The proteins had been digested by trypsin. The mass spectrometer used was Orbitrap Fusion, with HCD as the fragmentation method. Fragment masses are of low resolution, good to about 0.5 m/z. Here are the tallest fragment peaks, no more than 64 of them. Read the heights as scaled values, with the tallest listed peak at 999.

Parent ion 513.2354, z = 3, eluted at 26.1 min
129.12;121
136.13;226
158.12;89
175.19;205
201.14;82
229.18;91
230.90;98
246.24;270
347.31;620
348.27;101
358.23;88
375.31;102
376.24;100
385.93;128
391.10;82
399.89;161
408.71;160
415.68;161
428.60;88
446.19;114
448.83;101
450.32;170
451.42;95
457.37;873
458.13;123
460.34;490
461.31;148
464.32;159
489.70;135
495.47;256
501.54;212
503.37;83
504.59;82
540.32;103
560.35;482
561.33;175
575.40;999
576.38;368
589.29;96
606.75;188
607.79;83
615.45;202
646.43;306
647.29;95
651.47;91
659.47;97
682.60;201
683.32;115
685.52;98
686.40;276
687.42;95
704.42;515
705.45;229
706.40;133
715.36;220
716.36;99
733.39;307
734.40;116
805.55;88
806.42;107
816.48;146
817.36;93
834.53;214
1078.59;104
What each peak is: y1 +R (175.19); y2 +A (246.24); y3 +T (347.31); y4 +L (460.34); y4(2+) (230.90); y5 +D (575.40); y6 +E (704.42); y7 +T (805.55); b5 (589.29); b6 +G (646.43); b7 +S (733.39); b8 +T (834.53); b10 +ED (1078.59); b13(2+) +LTA (682.60); y1-17 (158.12); y2-17 (229.18); y6-18 (686.40); b7-18 (715.36); b7-18(2+) (358.23); b8-18(2+) (408.71); y4 13C (461.31); y5 13C (576.38); b6 13C (647.29); y6 13C (705.45); b7-18 13C (716.36); b7 13C (734.40)
Best hit: MERGN[Deamidated]GSTEDLTAR (confidence 0.90)
Molecular formula: C59H100N20O26S; Theoretical neutral mass: 1536.6838 Da; Bond coverage: 9 of 13